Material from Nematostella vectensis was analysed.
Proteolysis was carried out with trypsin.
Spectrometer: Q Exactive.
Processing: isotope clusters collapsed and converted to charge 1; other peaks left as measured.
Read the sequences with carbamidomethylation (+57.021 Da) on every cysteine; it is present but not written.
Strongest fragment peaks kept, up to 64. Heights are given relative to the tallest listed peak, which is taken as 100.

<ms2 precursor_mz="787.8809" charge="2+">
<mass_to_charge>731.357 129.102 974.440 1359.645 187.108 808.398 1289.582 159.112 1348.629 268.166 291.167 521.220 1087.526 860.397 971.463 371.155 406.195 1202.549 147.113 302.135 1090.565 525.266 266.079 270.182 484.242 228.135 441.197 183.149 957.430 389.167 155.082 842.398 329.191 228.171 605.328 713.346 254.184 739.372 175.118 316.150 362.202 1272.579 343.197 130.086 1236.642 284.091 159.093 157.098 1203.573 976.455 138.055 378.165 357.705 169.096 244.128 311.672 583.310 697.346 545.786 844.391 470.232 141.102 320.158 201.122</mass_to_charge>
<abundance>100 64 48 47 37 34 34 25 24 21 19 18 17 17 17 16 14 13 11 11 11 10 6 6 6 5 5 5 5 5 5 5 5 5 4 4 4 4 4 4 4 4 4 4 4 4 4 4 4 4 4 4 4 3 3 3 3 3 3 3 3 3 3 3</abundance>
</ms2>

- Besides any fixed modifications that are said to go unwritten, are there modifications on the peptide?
  No, none.

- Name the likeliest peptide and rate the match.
  VSVSDLNEPIDDGSK 0.99

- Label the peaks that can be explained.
  129.102 is y1-H2O | 130.086 is y1-NH3 | 147.113 is y1 | 159.112 is a2 | 169.096 is b2-H2O | 187.108 is b2 | 228.135 is int. LN | 268.166 is b3-H2O | 291.167 is y3 | 302.135 is int. VSD | 316.150 is int. SDL | 389.167 is y4-NH3 | 406.195 is y4 | 441.197 is int. PIDD | 521.220 is y5 | 583.310 is b6-H2O | 697.346 is b7-H2O | 713.346 is y7-H2O | 731.357 is y7 | 860.397 is y8 | 974.440 is y9 | 1087.526 is y10 | 1202.549 is y11 | 1289.582 is y12